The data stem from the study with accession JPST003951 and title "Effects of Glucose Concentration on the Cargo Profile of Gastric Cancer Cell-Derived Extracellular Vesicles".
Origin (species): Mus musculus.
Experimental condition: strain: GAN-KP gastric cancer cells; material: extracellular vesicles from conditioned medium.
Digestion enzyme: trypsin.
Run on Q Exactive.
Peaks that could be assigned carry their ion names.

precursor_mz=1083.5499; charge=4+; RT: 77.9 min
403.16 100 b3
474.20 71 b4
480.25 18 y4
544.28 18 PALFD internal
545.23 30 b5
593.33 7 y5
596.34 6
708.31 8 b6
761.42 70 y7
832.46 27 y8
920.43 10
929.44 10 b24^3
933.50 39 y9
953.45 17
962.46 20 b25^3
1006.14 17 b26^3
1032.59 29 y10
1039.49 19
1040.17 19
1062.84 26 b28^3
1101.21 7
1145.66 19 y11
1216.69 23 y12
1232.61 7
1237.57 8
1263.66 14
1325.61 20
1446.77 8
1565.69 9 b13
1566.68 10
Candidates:
1) (-17.03)-QYQAAYEQELKDDLKGDLSGHFEHVMVALVTAPALFDAK - probable
Modified residues: cyclisation to pyroglutamate on the N-terminus; Formula: C196H296N48O61S; Monoisotopic mass: 4330.1256 Da; Explained intensity: 79%; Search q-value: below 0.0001; Observed mass: 4330.170 Da; Order taken from the database: Q1-Q3, E7-D13, L14-H24, P33-A34, F36-K39